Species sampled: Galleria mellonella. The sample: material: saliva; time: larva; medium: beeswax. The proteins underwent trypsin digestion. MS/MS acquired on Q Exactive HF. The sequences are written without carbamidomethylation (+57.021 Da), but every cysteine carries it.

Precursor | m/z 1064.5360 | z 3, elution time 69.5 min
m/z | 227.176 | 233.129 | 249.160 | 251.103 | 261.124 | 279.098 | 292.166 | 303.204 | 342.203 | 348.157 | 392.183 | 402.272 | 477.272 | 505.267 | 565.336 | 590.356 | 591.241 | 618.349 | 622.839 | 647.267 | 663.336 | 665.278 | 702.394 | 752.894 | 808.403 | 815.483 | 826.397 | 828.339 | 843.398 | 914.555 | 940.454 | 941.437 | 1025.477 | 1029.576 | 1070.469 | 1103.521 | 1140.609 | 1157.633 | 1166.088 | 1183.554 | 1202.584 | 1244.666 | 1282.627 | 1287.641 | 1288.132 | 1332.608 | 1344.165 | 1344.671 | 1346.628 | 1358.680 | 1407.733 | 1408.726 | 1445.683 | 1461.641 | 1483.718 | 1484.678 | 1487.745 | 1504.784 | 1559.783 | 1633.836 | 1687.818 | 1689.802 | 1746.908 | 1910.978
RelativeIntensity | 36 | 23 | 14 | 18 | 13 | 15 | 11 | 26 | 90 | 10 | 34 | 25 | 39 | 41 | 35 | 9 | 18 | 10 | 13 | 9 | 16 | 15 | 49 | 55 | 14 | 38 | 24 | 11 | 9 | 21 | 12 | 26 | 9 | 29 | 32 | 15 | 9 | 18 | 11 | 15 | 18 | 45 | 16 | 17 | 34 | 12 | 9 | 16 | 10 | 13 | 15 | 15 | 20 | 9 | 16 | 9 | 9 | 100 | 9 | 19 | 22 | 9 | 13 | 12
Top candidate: ILDYIN[+0.9840]EYKEYLEPYSQDVLHYVGVK (moderate)
Precursor neutral mass: 3190.586 Da
Peak assignments:
* 227.176 = b2
* 233.129 = PY-CO internal
* 251.103 = YS internal
* 261.124 = PY internal
* 279.098 = DY internal
* 292.166 = YK internal
* 303.204 = y3
* 342.203 = b3
* 348.157 = PYS internal
* 392.183 = LDY internal
* 402.272 = y4
* 477.272 = a4
* 505.267 = b4
* 565.336 = y5
* 590.356 = a5
* 591.241 = PYSQD internal
* 618.349 = b5
* 622.839 = y11(2+)
* 702.394 = y6
* 752.894 = y13(2+)
* 808.403 = y14-H2O(2+)
* 815.483 = y7
* 914.555 = y8
* 1025.477 = b8
* 1029.576 = y9
* 1140.609 = y10-NH3
* 1157.633 = y10
* 1244.666 = y11
* 1282.627 = b10
* 1287.641 = y21(2+)
* 1288.132 = y21(2+)+i
* 1344.165 = y22(2+)
* 1344.671 = y22(2+)+i
* 1407.733 = y12
* 1408.726 = y12+i
* 1445.683 = b11
* 1487.745 = y13-NH3
* 1504.784 = y13
* 1633.836 = y14
* 1687.818 = b13
* 1746.908 = y15